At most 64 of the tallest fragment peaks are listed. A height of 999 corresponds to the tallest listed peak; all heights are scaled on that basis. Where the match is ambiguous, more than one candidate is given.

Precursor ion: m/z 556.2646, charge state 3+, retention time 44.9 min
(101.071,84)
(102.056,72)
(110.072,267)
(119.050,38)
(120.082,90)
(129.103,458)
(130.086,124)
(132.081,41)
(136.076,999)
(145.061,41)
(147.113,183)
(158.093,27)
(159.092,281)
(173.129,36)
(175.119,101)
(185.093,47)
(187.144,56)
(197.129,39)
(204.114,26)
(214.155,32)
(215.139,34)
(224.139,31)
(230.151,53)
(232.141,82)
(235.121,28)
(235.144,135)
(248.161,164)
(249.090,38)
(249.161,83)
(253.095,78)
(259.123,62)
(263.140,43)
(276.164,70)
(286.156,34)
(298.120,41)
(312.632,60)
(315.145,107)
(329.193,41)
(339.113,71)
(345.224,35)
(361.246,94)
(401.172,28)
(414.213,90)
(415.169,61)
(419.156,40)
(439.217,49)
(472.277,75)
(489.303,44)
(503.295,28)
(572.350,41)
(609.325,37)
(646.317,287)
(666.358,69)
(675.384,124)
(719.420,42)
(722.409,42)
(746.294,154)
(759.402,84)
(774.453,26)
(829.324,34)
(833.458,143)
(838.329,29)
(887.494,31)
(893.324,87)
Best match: YLHDC[+57.0215]GM[+15.9949]VWQLTK
Assignment confidence: high
Calculated monoisotopic mass: 1665.7643 Da | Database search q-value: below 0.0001 | Measured neutral mass: 1665.772 Da | Order not fixed by the main ion series: Y1-H3, D4-G6
Peak annotations: imm Q 101.07, imm H 110.07, y1-H2O 129.10, y1-NH3 130.09, imm Y 136.08, y1 147.11, imm W 159.09, internal-LT-CO 187.14, internal-LT-H2O 197.13, internal-LT 215.14, y2-H2O 230.15, y2 248.16, a2 249.16, internal-HD 253.10, internal-VW 286.16, internal-WQ 315.15, y5-H2O++ 329.19, y3 361.25, b3 414.21, y4-NH3 472.28, y4 489.30, y5 675.38, b6 746.29, y6 774.45, b7 893.32

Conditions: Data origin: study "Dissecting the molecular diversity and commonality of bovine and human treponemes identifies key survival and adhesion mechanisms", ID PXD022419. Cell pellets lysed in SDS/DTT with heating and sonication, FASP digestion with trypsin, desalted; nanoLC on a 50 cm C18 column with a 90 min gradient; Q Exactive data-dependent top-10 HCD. The enzyme used for digestion was trypsin. Instrument = Q Exactive.